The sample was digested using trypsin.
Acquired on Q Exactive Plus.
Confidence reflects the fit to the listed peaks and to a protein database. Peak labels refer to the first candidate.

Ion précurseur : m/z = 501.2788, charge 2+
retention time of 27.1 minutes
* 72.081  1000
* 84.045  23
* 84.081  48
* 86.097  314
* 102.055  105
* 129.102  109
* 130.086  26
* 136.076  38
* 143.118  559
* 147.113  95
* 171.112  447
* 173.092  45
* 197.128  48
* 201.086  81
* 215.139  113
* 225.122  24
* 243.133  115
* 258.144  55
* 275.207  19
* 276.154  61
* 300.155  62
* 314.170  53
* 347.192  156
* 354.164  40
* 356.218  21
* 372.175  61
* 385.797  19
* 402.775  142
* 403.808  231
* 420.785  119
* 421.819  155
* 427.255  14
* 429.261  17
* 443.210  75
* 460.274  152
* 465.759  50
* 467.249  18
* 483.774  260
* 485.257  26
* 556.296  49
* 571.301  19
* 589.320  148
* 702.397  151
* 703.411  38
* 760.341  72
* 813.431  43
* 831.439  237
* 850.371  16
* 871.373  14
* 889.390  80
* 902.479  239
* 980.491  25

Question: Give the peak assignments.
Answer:
mz,ion
72.08,Imm-V
143.12,a2
171.11,b2
86.10,Imm-L/I
902.48,y8
831.44,y7
347.19,y3
460.27,y4
702.40,y6
589.32,y5
243.13,internal EI
215.14,internal EI-CO
129.10,y1-H2O
102.06,Imm-E
147.11,y1
201.09,internal AE
443.21,internal AEIE
300.16,b3
276.15,y2
372.18,internal EIE
258.14,y2-H2O
314.17,internal AEI
84.08,Imm-K-NH3
173.09,internal AE-CO
813.43,y7-H2O
354.16,internal EIE-H2O
485.26,internal EIEL
130.09,y1-NH3
225.12,internal EI-H2O
84.05,Imm-E-H2O
356.22,internal IEL
571.30,y5-H2O
427.26,internal IELA

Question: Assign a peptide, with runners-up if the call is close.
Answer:
1) VAEIELAEK (prob. 99%)

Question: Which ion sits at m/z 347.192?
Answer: Ion y3 is the peak at m/z 347.192: the last 3 residues (AEK), charge 1+.

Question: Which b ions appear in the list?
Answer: b2 and b3.

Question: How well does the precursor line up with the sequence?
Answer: A theoretical m/z of 501.2793 puts the error at -1.0 ppm.